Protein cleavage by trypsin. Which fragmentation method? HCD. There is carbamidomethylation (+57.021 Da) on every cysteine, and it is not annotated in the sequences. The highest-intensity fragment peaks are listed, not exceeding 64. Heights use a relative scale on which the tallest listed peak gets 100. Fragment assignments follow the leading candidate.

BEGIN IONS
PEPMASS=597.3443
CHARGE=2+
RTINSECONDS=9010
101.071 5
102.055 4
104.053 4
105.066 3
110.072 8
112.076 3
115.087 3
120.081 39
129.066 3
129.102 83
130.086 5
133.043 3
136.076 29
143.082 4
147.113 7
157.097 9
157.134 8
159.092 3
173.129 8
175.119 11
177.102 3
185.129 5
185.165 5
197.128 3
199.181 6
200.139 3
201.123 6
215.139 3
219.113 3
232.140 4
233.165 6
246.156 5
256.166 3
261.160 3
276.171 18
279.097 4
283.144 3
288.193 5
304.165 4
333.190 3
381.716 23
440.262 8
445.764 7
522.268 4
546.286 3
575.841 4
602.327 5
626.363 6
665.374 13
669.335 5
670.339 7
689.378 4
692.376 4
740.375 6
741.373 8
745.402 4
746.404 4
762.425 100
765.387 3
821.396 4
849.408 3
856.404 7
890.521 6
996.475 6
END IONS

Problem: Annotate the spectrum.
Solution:
175.119 → y1
246.156 → y2
440.262 → y4
665.374 → y6
333.190 → y6^2
762.425 → y7
381.716 → y7^2
890.521 → y8
445.764 → y8^2
157.097 → b1
304.165 → b2
626.363 → b5
745.402 → y7-NH3
129.102 → a1
276.171 → a2
101.071 → imm. Q
120.081 → imm. F

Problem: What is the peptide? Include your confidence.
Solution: [+43.0058]-LFKPPQPPAR
ID confidence: 99%
Lower-ranked matches: none

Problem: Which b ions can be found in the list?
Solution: b1, b2 and b5.

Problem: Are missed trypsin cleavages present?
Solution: No missed cleavages.

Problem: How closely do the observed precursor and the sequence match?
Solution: Since the calculated m/z is 597.3431, the error works out to +2.0 ppm.

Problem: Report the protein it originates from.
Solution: Eukaryotic translation initiation factor 3 subunit H (EIF3H, O15372), residues 304 to 313.